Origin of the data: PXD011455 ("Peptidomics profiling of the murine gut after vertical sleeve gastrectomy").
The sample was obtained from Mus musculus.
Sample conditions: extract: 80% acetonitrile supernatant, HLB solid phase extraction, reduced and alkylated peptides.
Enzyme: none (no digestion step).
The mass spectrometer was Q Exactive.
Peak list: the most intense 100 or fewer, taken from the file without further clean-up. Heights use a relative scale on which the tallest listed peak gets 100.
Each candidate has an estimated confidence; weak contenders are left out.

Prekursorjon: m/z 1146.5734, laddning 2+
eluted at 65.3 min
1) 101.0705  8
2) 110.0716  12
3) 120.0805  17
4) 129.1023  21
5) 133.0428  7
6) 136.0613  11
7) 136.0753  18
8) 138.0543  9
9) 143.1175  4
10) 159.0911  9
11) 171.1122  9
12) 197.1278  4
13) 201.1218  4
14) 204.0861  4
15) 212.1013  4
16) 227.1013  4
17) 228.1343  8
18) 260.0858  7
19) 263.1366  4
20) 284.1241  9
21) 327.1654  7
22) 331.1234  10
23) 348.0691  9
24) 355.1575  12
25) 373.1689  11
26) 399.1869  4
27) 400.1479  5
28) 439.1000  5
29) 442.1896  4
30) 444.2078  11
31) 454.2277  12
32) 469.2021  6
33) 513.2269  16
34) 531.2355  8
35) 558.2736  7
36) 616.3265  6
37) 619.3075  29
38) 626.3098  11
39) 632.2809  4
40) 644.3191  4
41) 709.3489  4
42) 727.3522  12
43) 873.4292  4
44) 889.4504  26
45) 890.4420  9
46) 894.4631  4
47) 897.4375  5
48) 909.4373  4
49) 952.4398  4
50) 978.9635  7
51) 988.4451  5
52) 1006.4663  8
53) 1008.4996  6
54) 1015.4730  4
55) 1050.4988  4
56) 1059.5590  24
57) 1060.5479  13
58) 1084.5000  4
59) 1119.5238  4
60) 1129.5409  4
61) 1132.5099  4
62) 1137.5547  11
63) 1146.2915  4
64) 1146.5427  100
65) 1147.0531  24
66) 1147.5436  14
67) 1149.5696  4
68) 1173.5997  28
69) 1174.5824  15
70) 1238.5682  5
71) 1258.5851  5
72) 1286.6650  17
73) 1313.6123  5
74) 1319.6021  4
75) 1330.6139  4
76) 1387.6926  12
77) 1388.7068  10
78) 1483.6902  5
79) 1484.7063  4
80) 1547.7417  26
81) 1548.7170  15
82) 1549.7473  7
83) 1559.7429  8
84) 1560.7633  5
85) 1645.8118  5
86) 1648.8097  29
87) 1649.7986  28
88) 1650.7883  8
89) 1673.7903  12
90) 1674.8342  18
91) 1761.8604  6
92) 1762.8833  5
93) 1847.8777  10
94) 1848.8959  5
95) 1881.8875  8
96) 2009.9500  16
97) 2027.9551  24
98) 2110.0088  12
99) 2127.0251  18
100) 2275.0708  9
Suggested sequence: LGSDASLTC(cam)TLNGLRNPEGAVF
Match confidence: 75%
Other possibilities: LGSDASITC(cam)TLNGLRNPEGAVF (confidence 20%)
I/L variants: identical fragment masses.
Explained peaks under the best match: 120.0805 [imm. F] | 133.0428 [imm. C(cam)] | 143.1175 [a2+] | 171.1122 [b2+] | 201.1218 [int SL] | 212.1013 [int NP] | 227.1013 [int PE] | 228.1343 [int LN] | 260.0858 [int GSD] | 284.1241 [int PEG] | 331.1234 [int GSDA] | 355.1575 [b4-H2O+] | 373.1689 [b4+] | 444.2078 [b5+] | 454.2277 [int PEGAV] | 513.2269 [b6-H2O+] | 531.2355 [b6+] | 616.3265 [a7+] | 619.3075 [y6+] | 626.3098 [b7-H2O+] | 644.3191 [b7+] | 727.3522 [b8-H2O+] | 889.4504 [y8+] | 978.9635 [b19++] | 988.4451 [b10-H2O+] | 1006.4663 [b10+] | 1059.5590 [y10+] | 1119.5238 [b11+] | 1137.5547 [p-H2O++] | 1173.5997 [y11+] | 1286.6650 [y12+] | 1387.6926 [y13+] | 1388.7068 [y13+ isotope] | 1547.7417 [y14+] | 1559.7429 [b15+] | 1645.8118 [a16+] | 1648.8097 [y15+] | 1673.7903 [b16+] | 1761.8604 [y16+] | 1881.8875 [b18-H2O+] | 2009.9500 [b20-H2O+] | 2027.9551 [b20+] | 2110.0088 [b21-NH3+] | 2127.0251 [b21+]